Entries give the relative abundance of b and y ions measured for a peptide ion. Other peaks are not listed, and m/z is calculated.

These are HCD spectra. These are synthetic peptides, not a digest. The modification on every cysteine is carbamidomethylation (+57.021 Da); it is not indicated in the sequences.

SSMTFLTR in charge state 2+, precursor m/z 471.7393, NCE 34
175.071 (rel. 18) [b2]
175.119 (rel. 29) [y1]
276.167 (rel. 13) [y2]
389.251 (rel. 24) [y3]
407.159 (rel. 2) [b4]
536.319 (rel. 58) [y4]
637.367 (rel. 100) [y5]
768.407 (rel. 47) [y6]
855.439 (rel. 8) [y7]

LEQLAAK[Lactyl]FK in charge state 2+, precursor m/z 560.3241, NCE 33
147.113 (rel. 24) [y1]
243.134 (rel. 45) [b2]
294.181 (rel. 34) [y2]
318.689 (rel. 5) [y5++]
371.193 (rel. 37) [b3]
484.277 (rel. 4) [b4]
494.297 (rel. 39) [y3]
565.334 (rel. 56) [y4]
636.372 (rel. 100) [y5]
749.456 (rel. 66) [y6]
877.514 (rel. 41) [y7]

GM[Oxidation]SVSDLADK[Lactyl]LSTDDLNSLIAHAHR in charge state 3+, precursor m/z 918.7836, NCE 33
175.119 (rel. 76) [y1]
205.064 (rel. 74) [b2]
260.641 (rel. 4) [y4++]
292.096 (rel. 54) [b3]
312.178 (rel. 37) [y2]
383.215 (rel. 55) [y3]
391.165 (rel. 7) [b4]
478.197 (rel. 5) [b5]
520.274 (rel. 56) [y4]
566.323 (rel. 4) [y10++]
591.311 (rel. 100) [y5]
593.224 (rel. 6) [b6]
623.836 (rel. 6) [y11++]
704.395 (rel. 55) [y6]
706.308 (rel. 4) [b7]
731.873 (rel. 8) [y13++]
775.390 (rel. 41) [y14++]
817.479 (rel. 22) [y7]
831.932 (rel. 34) [y15++]
904.511 (rel. 29) [y8]
931.990 (rel. 40) [y16++]
989.503 (rel. 46) [y17++]
1018.554 (rel. 51) [y9]
1025.022 (rel. 54) [y18++]
1081.564 (rel. 28) [y19++]
1131.638 (rel. 33) [y10]
1139.077 (rel. 19) [y20++]
1182.593 (rel. 82) [y21++]
1186.568 (rel. 10) [b22++]
1232.127 (rel. 10) [y22++]
1246.665 (rel. 41) [y11]
1275.643 (rel. 32) [y23++]
1361.692 (rel. 34) [y12]
1462.740 (rel. 25) [y13]
1549.772 (rel. 72) [y14]
1662.856 (rel. 25) [y15]
1862.972 (rel. 5) [y16]

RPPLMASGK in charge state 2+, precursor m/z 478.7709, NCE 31
147.113 (rel. 100) [y1]
204.134 (rel. 34) [y2]
232.653 (rel. 1) [b4++]
254.161 (rel. 1) [b2]
291.166 (rel. 25) [y3]
333.691 (rel. 4) [b6++]
362.203 (rel. 7) [y4]
377.207 (rel. 1) [b7++]
400.720 (rel. 5) [y8++]
464.298 (rel. 14) [b4]
493.244 (rel. 6) [y5]
595.338 (rel. 16) [b5]
606.328 (rel. 20) [y6]
666.376 (rel. 24) [b6]
703.381 (rel. 4) [y7]
753.408 (rel. 22) [b7]
800.433 (rel. 16) [y8]
810.429 (rel. 27) [b8]

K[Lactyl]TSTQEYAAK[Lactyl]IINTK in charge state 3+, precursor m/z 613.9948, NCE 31
147.113 (rel. 100) [y1]
248.160 (rel. 31) [y2]
302.171 (rel. 22) [b2]
309.658 (rel. 15) [b5++]
362.203 (rel. 96) [y3]
374.180 (rel. 63) [b6++]
394.747 (rel. 20) [y6++]
430.266 (rel. 21) [y7++]
455.711 (rel. 10) [b7++]
475.287 (rel. 70) [y4]
490.251 (rel. 11) [b4]
588.372 (rel. 80) [y5]
618.309 (rel. 23) [b5]
675.867 (rel. 5) [y11++]
726.391 (rel. 8) [y12++]
747.352 (rel. 87) [b6]
788.488 (rel. 24) [y6]
820.430 (rel. 7) [y14++]
910.415 (rel. 26) [b7]
930.562 (rel. 47) [y8]
981.452 (rel. 14) [b8]
1052.490 (rel. 8) [b9]
1093.625 (rel. 4) [y9]
1222.668 (rel. 2) [y10]

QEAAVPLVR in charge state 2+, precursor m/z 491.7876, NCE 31
175.119 (rel. 29) [y1]
242.666 (rel. 19) [y4++]
258.108 (rel. 11) [b2]
274.187 (rel. 6) [y2]
292.200 (rel. 4) [y5++]
329.146 (rel. 7) [b3]
387.271 (rel. 2) [y3]
400.183 (rel. 1) [b4]
484.324 (rel. 100) [y4]
583.393 (rel. 27) [y5]
654.430 (rel. 25) [y6]
709.388 (rel. 2) [b7]
725.467 (rel. 48) [y7]
854.509 (rel. 7) [y8]

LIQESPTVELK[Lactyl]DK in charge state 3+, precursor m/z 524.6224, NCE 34
147.113 (rel. 100) [y1]
227.175 (rel. 17) [b2]
262.140 (rel. 15) [y2]
462.256 (rel. 10) [y3]
544.795 (rel. 9) [y9++]
571.309 (rel. 9) [b5]
575.340 (rel. 20) [y4]
673.346 (rel. 41) [y11++]
704.383 (rel. 26) [y5]
904.499 (rel. 11) [y7]

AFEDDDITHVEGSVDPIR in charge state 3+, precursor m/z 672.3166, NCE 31
175.119 (rel. 13) [y1]
219.113 (rel. 52) [b2]
348.155 (rel. 6) [b3]
385.256 (rel. 100) [y3]
486.261 (rel. 1) [y9++]
500.283 (rel. 3) [y4]
554.791 (rel. 12) [y10++]
572.251 (rel. 1) [b10++]
599.351 (rel. 2) [y5]
605.315 (rel. 11) [y11++]
661.857 (rel. 5) [y12++]
686.383 (rel. 3) [y6]
719.370 (rel. 2) [y13++]
743.405 (rel. 26) [y7]
776.884 (rel. 4) [y14++]
834.397 (rel. 39) [y15++]
872.447 (rel. 40) [y8]
898.919 (rel. 41) [y16++]
907.368 (rel. 6) [b8]
971.516 (rel. 16) [y9]
972.453 (rel. 2) [y17++]
1044.427 (rel. 1) [b9]
1108.575 (rel. 11) [y10]
1209.622 (rel. 6) [y11]

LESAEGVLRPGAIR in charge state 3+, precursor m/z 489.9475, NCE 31
175.119 (rel. 12) [y1]
243.134 (rel. 19) [b2]
257.161 (rel. 1) [y5++]
288.203 (rel. 1) [y2]
330.166 (rel. 3) [b3]
335.211 (rel. 1) [y6++]
359.240 (rel. 1) [y3]
391.753 (rel. 1) [y7++]
416.262 (rel. 1) [y4]
441.288 (rel. 1) [y8++]
469.798 (rel. 17) [y9++]
513.314 (rel. 6) [y5]
534.320 (rel. 15) [y10++]
569.838 (rel. 11) [y11++]
613.354 (rel. 100) [y12++]
677.875 (rel. 33) [y13++]
1052.573 (rel. 1) [b10]
1180.632 (rel. 1) [b12]